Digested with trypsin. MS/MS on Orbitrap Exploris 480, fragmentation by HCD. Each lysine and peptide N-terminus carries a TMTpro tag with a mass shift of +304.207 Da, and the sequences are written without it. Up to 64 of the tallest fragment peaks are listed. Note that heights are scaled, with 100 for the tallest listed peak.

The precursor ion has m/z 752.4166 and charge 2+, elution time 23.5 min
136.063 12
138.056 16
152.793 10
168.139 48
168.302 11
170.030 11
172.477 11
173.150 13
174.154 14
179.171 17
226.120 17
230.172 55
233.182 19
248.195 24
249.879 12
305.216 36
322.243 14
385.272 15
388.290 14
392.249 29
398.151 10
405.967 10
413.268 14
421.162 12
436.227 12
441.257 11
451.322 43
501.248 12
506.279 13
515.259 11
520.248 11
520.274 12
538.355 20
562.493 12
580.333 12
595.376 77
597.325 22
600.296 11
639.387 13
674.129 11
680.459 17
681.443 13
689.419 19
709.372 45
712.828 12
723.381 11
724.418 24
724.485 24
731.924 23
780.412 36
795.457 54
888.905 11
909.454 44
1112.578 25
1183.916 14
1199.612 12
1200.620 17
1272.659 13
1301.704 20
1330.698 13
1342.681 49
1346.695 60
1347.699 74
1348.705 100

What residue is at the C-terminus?
Lysine (K).

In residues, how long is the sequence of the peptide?
Its length is 9 residues.

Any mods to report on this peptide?
Nope.

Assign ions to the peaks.
595.38 -> y3; 795.46 -> y5; 709.37 -> b4; 909.45 -> b6; 451.32 -> y1; 305.22 -> whole tag; 780.41 -> b5; 392.25 -> b1; 1112.58 -> y8; 724.42 -> y4; 538.36 -> y2; 580.33 -> b3

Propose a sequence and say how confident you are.
1. SSTEAEGSK (99%)